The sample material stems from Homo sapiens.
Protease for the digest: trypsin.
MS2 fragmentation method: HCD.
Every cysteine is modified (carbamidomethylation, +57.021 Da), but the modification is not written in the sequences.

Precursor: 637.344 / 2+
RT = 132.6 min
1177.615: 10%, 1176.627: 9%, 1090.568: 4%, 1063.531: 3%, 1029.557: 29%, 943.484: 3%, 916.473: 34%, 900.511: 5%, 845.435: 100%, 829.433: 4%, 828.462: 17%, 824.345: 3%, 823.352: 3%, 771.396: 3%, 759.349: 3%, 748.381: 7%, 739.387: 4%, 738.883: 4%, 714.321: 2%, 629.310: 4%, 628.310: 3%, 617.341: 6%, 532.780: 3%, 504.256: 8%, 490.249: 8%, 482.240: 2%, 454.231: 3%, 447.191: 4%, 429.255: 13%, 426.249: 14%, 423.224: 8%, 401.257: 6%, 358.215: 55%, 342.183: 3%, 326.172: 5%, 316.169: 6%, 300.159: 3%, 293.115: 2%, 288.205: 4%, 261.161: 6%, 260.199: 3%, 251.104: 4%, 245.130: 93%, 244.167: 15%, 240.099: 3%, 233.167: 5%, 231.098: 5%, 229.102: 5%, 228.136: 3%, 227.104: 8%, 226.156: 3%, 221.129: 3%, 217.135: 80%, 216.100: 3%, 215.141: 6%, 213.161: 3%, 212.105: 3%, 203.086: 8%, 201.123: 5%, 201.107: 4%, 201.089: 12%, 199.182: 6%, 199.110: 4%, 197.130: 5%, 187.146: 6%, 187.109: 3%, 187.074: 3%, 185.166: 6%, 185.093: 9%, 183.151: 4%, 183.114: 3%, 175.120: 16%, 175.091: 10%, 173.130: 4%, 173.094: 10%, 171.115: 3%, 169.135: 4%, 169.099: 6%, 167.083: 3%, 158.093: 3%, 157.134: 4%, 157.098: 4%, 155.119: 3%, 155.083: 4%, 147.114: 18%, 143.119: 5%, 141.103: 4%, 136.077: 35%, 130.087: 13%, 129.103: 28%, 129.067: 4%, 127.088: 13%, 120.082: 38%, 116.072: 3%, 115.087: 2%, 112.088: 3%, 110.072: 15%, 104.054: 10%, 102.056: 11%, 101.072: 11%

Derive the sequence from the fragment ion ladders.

Precursor m/z = 637.344, charge = 2+, neutral mass = 1272.673 Da.

y series, C-terminal residue first, counted from water plus a proton (19.018):
y1 175.120: +156.102 = R
y 504.256: +329.136 = an open gap
y 617.341: +113.085 = L/I
y 748.381: +131.040 = M
y 845.435: +97.054 = P
y 916.473: +71.038 = A
y 1029.557: +113.084 = L/I
y 1176.627: +147.070 = F
Delta mass, final y ion to intact peptide (MH+): 97.05 = P

The b ladder begins at 1.007 (a proton) and is read from the N-terminus:
b2 245.130: +244.123 = maybe F + P, or L/I + M; order not shown
b3 358.215: +113.085 = L/I
b4 429.255: +71.040 = A

Partial sequence: PFLAPML[gap 329.136]R. Any L could be I.

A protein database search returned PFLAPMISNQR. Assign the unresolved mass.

- SNQ: calculated 329.134, observed 329.136
Whole peptide: calculated 1272.665 Da, measured 1272.673.

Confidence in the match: confident
Peak labels: 101.072 is Imm-Q | 104.054 is Imm-M | 112.088 is Imm-R-NH3 | 120.082 is Imm-F | 141.103 is internal AP-CO | 158.093 is y1-NH3 | 169.099 is internal AP | 173.130 is internal IS-CO | 175.120 is y1 | 183.114 is internal IS-H2O | 201.107 is internal PM-CO | 201.123 is internal IS | 217.135 is a2 | 229.102 is internal PM | 233.167 is internal FL-CO | 245.130 is b2 | 261.161 is internal FL | 358.215 is b3 | 401.257 is a4 | 423.224 is y7(2+) | 429.255 is b4 | 504.256 is y4 | 617.341 is y5 | 748.381 is y6 | 845.435 is y7 | 916.473 is y8 | 1029.557 is y9 | 1176.627 is y10